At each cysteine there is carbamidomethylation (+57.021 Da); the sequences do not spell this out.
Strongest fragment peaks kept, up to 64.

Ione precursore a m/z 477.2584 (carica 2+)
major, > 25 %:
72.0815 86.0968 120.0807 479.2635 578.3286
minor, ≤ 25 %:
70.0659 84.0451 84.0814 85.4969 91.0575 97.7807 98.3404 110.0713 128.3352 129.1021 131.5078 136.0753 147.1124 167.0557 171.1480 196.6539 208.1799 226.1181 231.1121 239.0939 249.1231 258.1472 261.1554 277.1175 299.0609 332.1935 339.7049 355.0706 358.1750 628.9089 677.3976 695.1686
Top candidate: EFVVFANK (very high)
Modifications: none; Theoretical neutral mass: 952.5018 Da; Backbone bonds with an ion: 6 of 7; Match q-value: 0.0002; Measured neutral mass: 952.502 Da; Order not fixed by the main ion series: E1-F2
Assignments: 147.11 [y1], 261.16 [y2], 332.19 [y3], 479.26 [y4], 578.33 [y5], 677.40 [y6], 277.12 [b2], 129.10 [y1-H2O], 358.18 [b3-H2O], 249.12 [a2], 72.08 [Imm-V], 84.05 [Imm-E-H2O], 84.08 [Imm-K-NH3], 120.08 [Imm-F]

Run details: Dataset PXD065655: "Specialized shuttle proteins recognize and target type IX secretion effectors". Biological source: Flavobacterium johnsoniae. Conditions of this sample: strain: CJ1827 (streptomycin-resistant derivative of ATCC 17061); material: cell lysate; medium: Casitone Yeast Extract (CYE); extract: anti-GFP co-immunoprecipitation after DSSO cross-linking. Proteolysis was carried out with trypsin. Mass spectrometer used: Q Exactive Plus. Processing: isotope clusters collapsed and converted to charge 1; other peaks left as measured.